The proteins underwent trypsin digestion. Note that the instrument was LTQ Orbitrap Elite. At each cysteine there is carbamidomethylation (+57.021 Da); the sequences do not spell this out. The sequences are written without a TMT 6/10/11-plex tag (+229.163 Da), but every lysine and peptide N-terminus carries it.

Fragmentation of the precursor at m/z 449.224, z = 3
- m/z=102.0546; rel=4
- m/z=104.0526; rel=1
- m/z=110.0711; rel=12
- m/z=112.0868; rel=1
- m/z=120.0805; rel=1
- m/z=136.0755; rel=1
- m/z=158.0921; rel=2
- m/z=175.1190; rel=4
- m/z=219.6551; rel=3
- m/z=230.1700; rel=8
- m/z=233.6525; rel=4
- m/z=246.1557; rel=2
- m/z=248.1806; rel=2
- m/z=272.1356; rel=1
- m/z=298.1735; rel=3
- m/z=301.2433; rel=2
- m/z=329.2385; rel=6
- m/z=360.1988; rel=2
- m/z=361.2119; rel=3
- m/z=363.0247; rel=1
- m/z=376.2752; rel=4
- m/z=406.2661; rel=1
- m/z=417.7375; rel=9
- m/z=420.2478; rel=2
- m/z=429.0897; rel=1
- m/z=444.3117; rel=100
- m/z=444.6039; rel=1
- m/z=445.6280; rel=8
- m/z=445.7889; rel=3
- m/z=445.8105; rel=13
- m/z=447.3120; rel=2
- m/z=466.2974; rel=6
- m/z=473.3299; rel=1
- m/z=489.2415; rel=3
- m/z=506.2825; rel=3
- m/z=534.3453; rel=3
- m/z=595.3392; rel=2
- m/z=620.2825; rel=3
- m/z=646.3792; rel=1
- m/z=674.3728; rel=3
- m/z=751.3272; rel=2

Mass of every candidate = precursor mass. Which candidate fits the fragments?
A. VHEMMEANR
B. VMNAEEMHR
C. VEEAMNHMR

Choice A (VHEMMEANR).

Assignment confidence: 99%
Assignments: 102.0546 = immonium E, 104.0526 = immonium M, 110.0711 = immonium H, 112.0868 = immonium R-NH3, 158.0921 = y1-NH3, 175.1190 = y1, 230.1700 = tag ion, 233.6525 = b2^2, 272.1356 = y2-NH3, 298.1735 = b3^2, 301.2433 = a1, 329.2385 = b1, 360.1988 = y3, 466.2974 = b2, 489.2415 = y4, 595.3392 = b3, 620.2825 = y5, 751.3272 = y6